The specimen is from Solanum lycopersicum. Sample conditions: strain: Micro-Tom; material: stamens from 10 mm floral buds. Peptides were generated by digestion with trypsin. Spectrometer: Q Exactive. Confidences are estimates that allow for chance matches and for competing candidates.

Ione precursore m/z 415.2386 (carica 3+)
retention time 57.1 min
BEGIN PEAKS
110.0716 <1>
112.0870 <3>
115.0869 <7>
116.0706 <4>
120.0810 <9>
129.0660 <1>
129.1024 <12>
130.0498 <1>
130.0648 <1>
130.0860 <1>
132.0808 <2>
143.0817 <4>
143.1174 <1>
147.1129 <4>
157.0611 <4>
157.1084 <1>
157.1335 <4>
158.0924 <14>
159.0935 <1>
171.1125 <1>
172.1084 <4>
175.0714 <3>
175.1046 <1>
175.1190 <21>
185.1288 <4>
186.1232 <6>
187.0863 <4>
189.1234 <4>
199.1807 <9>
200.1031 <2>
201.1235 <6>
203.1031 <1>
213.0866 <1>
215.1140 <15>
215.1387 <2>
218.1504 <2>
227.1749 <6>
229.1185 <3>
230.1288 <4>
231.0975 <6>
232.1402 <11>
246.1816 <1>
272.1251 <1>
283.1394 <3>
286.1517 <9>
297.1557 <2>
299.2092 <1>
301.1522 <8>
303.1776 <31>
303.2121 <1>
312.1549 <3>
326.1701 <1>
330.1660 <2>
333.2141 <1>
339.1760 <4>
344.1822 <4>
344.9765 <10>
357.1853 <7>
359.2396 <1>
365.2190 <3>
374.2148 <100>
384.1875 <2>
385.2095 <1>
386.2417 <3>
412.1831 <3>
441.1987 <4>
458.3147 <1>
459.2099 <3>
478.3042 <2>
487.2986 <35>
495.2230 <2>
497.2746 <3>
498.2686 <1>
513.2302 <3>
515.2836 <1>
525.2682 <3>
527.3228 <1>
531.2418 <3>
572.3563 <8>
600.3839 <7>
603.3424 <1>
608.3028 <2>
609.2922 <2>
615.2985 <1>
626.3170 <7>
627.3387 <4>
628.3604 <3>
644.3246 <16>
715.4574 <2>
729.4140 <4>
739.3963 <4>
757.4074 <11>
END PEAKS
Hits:
  GKDITELIAAGR [secure]
Chemical formula: C53H94N16O18
Precursor mass error: +0.6 ppm
Explained intensity: 74%
Cleavages seen: 9 of 11
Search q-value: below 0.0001
Interpreted peaks: immonium R-NH3 at 112.0870, int AA-CO at 115.0869, int AG at 129.0660, int AA at 143.0817, y1-H2O at 157.1084, int IA-CO at 157.1335, y1-NH3 at 158.0924, y1-NH3 isotope at 159.0935, y1 at 175.1190, int IA at 185.1288, b2 at 186.1232, int LI-CO at 199.1807, int AAG at 200.1031, int DI-CO at 201.1235, int TE-CO at 203.1031, int TE-H2O at 213.0866, y2-NH3 at 215.1140, int IT at 215.1387, int LI at 227.1749, int DI at 229.1185, int TE at 231.0975, y2 at 232.1402, b3-H2O at 283.1394, y3-NH3 at 286.1517, b3 at 301.1522, y3 at 303.1776, int DIT-H2O at 312.1549, int ITE-H2O at 326.1701, int DIT at 330.1660, int ITE at 344.1822, y4-NH3 at 357.1853, y7 2+ at 365.2190, y4 at 374.2148, int DITE at 459.2099, y5 at 487.2986, b5-H2O at 497.2746, b10-NH3 2+ at 498.2686, b5 at 515.2836, y6 at 600.3839, b6-H2O at 626.3170, b6 at 644.3246, a7 at 729.4140, b7-H2O at 739.3963, b7 at 757.4074